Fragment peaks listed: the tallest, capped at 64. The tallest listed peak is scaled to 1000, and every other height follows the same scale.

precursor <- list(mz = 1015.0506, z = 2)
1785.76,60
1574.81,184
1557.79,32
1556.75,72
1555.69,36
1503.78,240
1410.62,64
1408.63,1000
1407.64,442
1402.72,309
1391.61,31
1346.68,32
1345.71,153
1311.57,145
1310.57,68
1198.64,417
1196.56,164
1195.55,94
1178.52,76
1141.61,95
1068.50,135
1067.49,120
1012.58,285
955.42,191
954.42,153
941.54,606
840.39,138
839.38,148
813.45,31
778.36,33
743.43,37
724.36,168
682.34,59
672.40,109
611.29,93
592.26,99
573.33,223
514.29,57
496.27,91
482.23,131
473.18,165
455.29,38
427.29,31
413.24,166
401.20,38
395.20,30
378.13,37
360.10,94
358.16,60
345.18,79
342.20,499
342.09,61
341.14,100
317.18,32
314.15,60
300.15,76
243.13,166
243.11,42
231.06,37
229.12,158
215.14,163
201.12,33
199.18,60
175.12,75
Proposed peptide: IDLIATGFGEAPTAVNQAIK (99%)
Modified residues: none; Theoretical neutral mass: 2028.0892 Da; Intensity explained: 41%; Bonds covered: 12 of 19; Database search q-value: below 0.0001; Protein match: Ferredoxin--NADP reductase (SMU_869, Q8DUN5); Protein's organism: Streptococcus mutans; Measured neutral mass: 2028.087 Da; Residues whose order the peaks leave open: I1-D2, P12-A14, N16-K20
Annotated peaks: y_5 573.33; y_6 672.40; y_9 941.54; y_10 1012.58; y_11 1141.61; y_12 1198.64; y_13 1345.71; y_14 1402.72; y_15 1503.78; y_16 1574.81; b_2 229.12; b_3 342.20; b_4 455.29; y_16-NH3 1557.79; b_8-H2O 813.45; a_2 201.12; a_4 427.29; int. NQA 314.15; int. DLIA 413.24
Probably mixed in: LEDDFPDQLDDLESGYR, 2+, precursor 1013.95. Ions: y_1 175.12; b_2 243.13; b_3 358.16; y_3 395.20; b_4 473.18; y_4 482.23; y_6 724.36; y_8 954.42; y_9 1067.49; y_10 1195.55; y_12 1407.64

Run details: The sample comes from Streptococcus mutans serotype C. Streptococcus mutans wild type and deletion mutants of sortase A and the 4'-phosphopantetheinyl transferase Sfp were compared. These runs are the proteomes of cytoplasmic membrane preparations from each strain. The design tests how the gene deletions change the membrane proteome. Recorded for this sample: material: cytoplasmic membrane; medium: Terleckyj defined medium; genotype: srtA deletion. The proteins underwent trypsin digestion. MS used: Q Exactive HF.